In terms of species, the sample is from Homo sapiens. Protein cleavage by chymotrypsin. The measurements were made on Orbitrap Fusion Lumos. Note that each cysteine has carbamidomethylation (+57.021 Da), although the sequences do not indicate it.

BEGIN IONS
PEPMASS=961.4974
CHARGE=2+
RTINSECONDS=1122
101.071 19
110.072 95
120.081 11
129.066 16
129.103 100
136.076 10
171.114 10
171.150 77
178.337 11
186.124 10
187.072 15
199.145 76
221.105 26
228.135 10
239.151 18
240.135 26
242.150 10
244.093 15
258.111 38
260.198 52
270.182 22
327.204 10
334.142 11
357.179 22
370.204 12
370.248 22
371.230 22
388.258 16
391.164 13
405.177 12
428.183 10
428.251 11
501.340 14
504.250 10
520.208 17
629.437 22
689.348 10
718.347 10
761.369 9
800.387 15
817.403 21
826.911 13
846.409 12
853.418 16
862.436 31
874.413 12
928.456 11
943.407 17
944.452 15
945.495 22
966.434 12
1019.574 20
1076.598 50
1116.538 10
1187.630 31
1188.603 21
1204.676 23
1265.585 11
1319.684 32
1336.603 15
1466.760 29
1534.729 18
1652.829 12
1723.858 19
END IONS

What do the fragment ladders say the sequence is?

The precursor has m/z 961.4974 and charge 2+, which gives a neutral mass of 1920.980 Da.

y series, C-terminal residue first, counted from water plus a proton (19.018):
y2 260.198: +241.180 = a gap that fits K + L/I (order open)
y3 388.258: +128.060 = Q
y4 501.340: +113.082 = L/I
y5 629.437: +128.097 = K
y? 1019.574: +390.137 = a gap of unknown composition
y? 1076.598: +57.024 = G
y? 1204.676: +128.078 = Q
y? 1319.684: +115.008 = D
y? 1466.760: +147.076 = F
y? 1652.829: +186.069 = a gap that fits W, or A + D, or E + G (order open)
y? 1723.858: +71.029 = A
Last y ion to whole peptide (MH+): 198.13 = a gap consistent with V + V

b series read N-terminus first; origin at a proton (1.007):
b2 199.145: +198.138 = a gap consistent with V + V
b3 270.182: +71.037 = A
b4 327.204: +57.022 = G
b? 718.347: +391.143 = a gap of unknown composition
b? 846.409: +128.062 = Q
b? 1534.729: +688.320 = a gap of unknown composition
From: last b ion; to: whole peptide (MH+ - H2O); difference: 369.25 = a gap of unknown composition

Given the precursor mass, the b ion at 327.204 and the y ion at 1466.760 break bonds that are 129.03 apart: E

What the steps support is <198.138>AGEFDQG<390.137>KLQ<241.180>; they leave the rest open. I and L are not distinguished.

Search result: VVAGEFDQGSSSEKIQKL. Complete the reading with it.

- VV: calculated 198.137, observed 198.138
- SSSE: calculated 390.139, observed 390.137
- KL: calculated 241.179, observed 241.180
Its calculated mass is 1920.979 Da, and the precursor gives 1920.980.

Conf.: confident
Interpreted peaks:
imm. Q	101.071
imm. F	120.081
internal AG	129.066
internal VA	171.114
a2	171.150
internal GE	187.072
b2	199.145
internal VAG	228.135
internal IQ	242.150
internal DQ	244.093
internal AGE	258.111
y2	260.198
b3	270.182
b4	327.204
internal GEF	334.142
internal VAGE	357.179
y3-H2O	370.248
y3-NH3	371.230
y3	388.258
internal FDQ	391.164
internal AGEF	405.177
y4	501.340
internal EFDQ	520.208
y5	629.437
b7	718.347
y15++	826.911
b8	846.409
y16-H2O++	853.418
y16++	862.436
y9	1019.574
y10	1076.598
y11-NH3	1187.630
y11	1204.676
y12	1319.684
y13	1466.760
b15	1534.729
y15	1652.829
y16	1723.858